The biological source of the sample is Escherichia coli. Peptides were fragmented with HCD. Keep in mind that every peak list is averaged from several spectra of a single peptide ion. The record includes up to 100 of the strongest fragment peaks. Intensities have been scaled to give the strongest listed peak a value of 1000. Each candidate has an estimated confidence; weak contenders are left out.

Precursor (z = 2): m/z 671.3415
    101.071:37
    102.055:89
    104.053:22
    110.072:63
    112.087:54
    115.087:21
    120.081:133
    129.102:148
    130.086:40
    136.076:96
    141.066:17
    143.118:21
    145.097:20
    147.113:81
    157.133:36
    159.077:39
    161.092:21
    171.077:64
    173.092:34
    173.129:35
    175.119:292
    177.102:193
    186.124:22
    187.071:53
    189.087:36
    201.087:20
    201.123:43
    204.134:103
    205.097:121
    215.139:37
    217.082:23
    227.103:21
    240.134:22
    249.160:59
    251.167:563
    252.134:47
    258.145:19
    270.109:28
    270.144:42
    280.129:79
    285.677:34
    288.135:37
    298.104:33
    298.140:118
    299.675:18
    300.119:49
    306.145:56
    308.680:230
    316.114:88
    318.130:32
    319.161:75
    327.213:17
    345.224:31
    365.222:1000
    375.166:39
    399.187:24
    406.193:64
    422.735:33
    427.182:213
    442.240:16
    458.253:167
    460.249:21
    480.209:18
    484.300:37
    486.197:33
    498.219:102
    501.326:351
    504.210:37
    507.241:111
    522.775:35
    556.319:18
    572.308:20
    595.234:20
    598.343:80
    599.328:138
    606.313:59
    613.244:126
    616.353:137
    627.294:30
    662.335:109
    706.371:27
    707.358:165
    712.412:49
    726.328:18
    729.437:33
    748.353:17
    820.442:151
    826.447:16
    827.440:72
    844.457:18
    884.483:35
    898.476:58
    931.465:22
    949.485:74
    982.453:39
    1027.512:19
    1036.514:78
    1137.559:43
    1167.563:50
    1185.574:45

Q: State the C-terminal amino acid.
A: Arginine (R)

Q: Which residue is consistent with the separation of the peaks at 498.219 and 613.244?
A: Between the peaks lies a gap of 115.025, matching aspartate (D), for which the residue mass is 115.027.

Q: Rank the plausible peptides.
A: Q[-17.0265]SVEADIN[+0.9840]GLRR (confidence 99%)

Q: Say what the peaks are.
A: y1+ at 175.119 | y4+ at 501.326 | y5+ at 616.353 | y6+ at 729.437 | y6++ at 365.222 | y7+ at 844.457 | y7++ at 422.735 | y8++ at 458.253 | y9++ at 522.775 | y10++ at 572.308 | b3+ at 298.140 | b4+ at 427.182 | b5+ at 498.219 | b6+ at 613.244 | b7+ at 726.328 | b11+ at 1167.563 | y4-NH3+ at 484.300 | y5-NH3+ at 599.328 | y6-NH3+ at 712.412 | y7-H2O+ at 826.447 | y7-NH3+ at 827.440 | y8-NH3+ at 898.476 | y9-NH3+ at 1027.512 | b3-H2O+ at 280.129 | b5-H2O+ at 480.209 | b6-H2O+ at 595.234 | a2+ at 171.077 | a3+ at 270.144 | a4+ at 399.187 | p-H2O++ at 662.335 | internal-AD-CO at 159.077 | internal-EA-CO at 173.092 | internal-AD at 187.071 | internal-EA at 201.087 | internal-EAD-H2O at 298.104 | internal-EAD at 316.114 | internal-GLR at 327.213 | internal-N[+0.9840]GLR at 442.240 | imm. E at 102.055 | imm. R-NH3 at 112.087

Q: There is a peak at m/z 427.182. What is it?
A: The peak at m/z 427.182 belongs to b4+, i.e. the first 4 residues (QSVE), charge 1+.